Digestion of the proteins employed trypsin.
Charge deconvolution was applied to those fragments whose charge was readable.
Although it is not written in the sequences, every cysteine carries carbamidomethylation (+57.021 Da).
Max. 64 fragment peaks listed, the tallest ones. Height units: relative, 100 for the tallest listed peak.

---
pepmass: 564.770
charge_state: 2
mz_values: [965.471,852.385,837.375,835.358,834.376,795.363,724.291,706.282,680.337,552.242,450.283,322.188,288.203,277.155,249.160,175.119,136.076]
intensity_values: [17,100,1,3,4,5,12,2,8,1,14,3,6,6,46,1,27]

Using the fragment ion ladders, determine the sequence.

Charge 2+ and m/z 564.770 put the neutral mass of the precursor at 1127.525 Da.

y series (read from the C-terminus; start 19.018, water plus a proton):
y ion 450.283: +431.265 = unidentified residues
y ion 680.337: +230.054 = maybe D + D
y ion 795.363: +115.026 = D
y ion 852.385: +57.022 = G
y ion 965.471: +113.086 = L/I
Remainder from the last y ion to MH+: 163.06 = Y

Putting the steps together: YLGD[gap 230.054][gap 431.265]. This is not a full sequence. L = Leu or Ile.

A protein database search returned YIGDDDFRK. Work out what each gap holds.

230.054 = DD (calculated 230.054)
431.265 = FRK (calculated 431.264)
Whole peptide: calculated 1127.525 Da, measured 1127.525.

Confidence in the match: 0.99
Fragment assignments: 136.076 -> Y immonium | 249.160 -> a2 | 277.155 -> b2 | 450.283 -> y3 | 680.337 -> y5 | 795.363 -> y6 | 834.376 -> y7-H2O | 835.358 -> y7-NH3 | 852.385 -> y7 | 965.471 -> y8